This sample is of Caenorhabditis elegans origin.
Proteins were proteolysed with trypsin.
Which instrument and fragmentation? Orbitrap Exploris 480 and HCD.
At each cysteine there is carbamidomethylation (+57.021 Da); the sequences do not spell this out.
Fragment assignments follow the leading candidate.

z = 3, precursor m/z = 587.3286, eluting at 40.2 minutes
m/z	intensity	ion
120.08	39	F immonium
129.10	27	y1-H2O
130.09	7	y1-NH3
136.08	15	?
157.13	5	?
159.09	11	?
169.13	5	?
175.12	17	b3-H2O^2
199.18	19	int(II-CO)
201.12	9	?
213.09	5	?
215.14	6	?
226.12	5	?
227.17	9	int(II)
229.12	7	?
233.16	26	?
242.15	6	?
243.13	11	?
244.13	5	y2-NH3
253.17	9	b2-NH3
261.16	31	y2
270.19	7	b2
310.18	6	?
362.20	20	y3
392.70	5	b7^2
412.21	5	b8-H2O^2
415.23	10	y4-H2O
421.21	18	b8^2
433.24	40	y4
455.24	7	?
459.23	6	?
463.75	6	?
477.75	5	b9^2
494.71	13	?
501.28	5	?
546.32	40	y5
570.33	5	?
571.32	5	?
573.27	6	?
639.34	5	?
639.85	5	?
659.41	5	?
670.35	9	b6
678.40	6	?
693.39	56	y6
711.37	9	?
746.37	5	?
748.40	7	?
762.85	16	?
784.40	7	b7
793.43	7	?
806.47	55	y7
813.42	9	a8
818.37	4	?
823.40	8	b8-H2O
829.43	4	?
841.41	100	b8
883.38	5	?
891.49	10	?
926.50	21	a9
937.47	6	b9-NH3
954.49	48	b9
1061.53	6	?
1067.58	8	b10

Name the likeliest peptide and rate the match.
IRPTSDNGIIFIATNK, 0.99

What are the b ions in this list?
b2, b6, b7, b8, b9 and b10.

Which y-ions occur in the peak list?
y2, y3, y4, y5, y6 and y7.